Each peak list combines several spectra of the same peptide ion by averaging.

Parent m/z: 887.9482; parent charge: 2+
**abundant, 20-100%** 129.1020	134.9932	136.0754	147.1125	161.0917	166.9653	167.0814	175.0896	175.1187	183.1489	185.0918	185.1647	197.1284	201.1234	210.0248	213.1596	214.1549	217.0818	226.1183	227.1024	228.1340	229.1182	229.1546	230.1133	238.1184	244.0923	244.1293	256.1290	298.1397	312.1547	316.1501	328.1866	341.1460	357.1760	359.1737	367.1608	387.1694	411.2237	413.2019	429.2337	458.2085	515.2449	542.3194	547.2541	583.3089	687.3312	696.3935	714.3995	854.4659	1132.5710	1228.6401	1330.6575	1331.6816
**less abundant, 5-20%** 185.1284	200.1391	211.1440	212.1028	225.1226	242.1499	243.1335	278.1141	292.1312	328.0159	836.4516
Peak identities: 161.0917 (y2 +AA), 292.1312 (y3 +M), 547.2541 (y6 +PSA), 213.1596 (b2 +IV), 328.1866 (b3 +D), 429.2337 (b4 +T), 542.3194 (b5 +L), 714.3995 (b7 +TA), 1228.6401 (b12), 411.2237 (b4-H2O), 696.3935 (b7-H2O), 854.4659 (b9-H2O), 185.1647 (a2), 212.1028 (internal-ASA-H2O), 230.1133 (internal-ASA), 238.1184 (internal-PSA-H2O), 256.1290 (internal-PSA), 298.1397 (internal-VDT-H2O), 316.1501 (internal-VDT), 341.1460 (internal-NEP), 357.1760 (internal-LNE), 387.1694 (internal-PSAM), 458.2085 (internal-PSAMA)
Peptide: IVDTLTASALNEPSAMAA
Match probability: 99%
Modifications: none | Monoisotopic mass: 1773.8819 Da | Matched intensity: 42% | Bond coverage: 8 of 17 | From protein: Malonyl CoA-acyl carrier protein transacylase (fabD, P0AAI9) | Protein's organism: Escherichia coli | Residues the ladder does not order: I1-V2, T6-A7, S8-E12, P13-A15

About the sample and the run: The sample was obtained from Escherichia coli. The fragmentation method was HCD.